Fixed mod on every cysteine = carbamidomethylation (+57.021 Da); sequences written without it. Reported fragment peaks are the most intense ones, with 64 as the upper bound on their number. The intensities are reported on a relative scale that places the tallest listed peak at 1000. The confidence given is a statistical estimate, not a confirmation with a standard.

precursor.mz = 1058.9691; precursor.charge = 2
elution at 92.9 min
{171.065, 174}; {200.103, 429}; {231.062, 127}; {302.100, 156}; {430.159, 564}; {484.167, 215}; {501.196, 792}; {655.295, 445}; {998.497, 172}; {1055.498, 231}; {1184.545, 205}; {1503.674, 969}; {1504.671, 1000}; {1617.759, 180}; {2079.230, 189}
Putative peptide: DDAQAIGFDEGPVFEESYK
Confidence: firm
Not ruled out: none
Mods: none | Molecular formula: C94H133N21O35 | Calculated monoisotopic mass: 2115.9273 Da | Cleavages seen: 9 of 18 | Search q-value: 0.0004 | From protein: CMP/dCMP-type deaminase domain-containing protein (THAPSDRAFT_260925, B8BQT0) | Position in protein: 136-154 | Measured neutral mass: 2115.924 Da
Peaks accounted for:
| m/z | ion |
|---|---|
| 200.103 | AQ internal |
| 231.062 | b2 |
| 302.100 | b3 |
| 430.159 | b4 |
| 484.167 | b5-NH3 |
| 501.196 | b5 |
| 655.295 | y5 |
| 998.497 | y8 |
| 1055.498 | y9 |
| 1184.545 | y10 |
| 1503.674 | y13 |
| 1504.671 | y13 isotope |

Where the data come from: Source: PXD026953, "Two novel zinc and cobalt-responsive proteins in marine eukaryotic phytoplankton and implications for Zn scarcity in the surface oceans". Log-phase biomass pooled from duplicate cultures; SDS/HEPES lysis, DTT/iodoacetamide, magnetic bead (SP3-like) cleanup, overnight trypsin digestion; reverse-phase LC-MS/MS on a Q Exactive, technical triplicate injections, spectral counting. Recorded for this sample: organism: Thalassiosira pseudonana; strain: CCMP1335; material: whole cells; treatment: cobalt added (no zinc); time: log phase; medium: EDTA-buffered trace metal seawater medium. Protein digestion was performed with trypsin. What were the spectra measured on? Q Exactive.